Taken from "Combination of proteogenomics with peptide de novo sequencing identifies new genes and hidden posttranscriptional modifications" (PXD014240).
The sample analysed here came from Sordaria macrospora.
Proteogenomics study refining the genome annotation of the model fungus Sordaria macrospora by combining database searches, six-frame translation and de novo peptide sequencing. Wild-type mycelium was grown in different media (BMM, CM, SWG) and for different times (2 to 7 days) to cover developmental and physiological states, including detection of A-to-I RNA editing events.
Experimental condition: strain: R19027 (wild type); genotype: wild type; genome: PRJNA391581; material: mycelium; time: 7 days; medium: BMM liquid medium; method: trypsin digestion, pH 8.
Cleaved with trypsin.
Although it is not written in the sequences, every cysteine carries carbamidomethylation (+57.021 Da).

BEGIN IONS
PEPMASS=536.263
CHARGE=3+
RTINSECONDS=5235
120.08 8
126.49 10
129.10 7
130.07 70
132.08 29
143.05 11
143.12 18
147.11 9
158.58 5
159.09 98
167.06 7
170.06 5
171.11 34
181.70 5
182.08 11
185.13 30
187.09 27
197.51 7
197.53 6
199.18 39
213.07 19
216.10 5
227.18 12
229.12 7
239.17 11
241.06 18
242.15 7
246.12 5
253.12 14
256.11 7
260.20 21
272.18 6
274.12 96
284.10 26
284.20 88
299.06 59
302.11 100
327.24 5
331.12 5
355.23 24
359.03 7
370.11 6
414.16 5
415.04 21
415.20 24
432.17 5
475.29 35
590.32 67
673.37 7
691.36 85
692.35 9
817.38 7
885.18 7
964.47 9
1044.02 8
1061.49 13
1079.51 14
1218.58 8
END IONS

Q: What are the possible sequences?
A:
1. DWILDSWTDSQLK | 0.99

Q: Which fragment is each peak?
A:
147.11: y1
260.20: y2
475.29: y4
590.32: y5
691.36: y6
964.47: y8
1079.51: y9
302.11: b2
415.20: b3
129.10: y1-H2O
1061.49: y9-H2O
284.10: b2-H2O
274.12: a2
199.18: internal IL-CO
216.10: internal SQ
227.18: internal IL
229.12: internal LD
242.15: internal QL
331.12: internal DSQ
159.09: imm. W

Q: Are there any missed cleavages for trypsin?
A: No.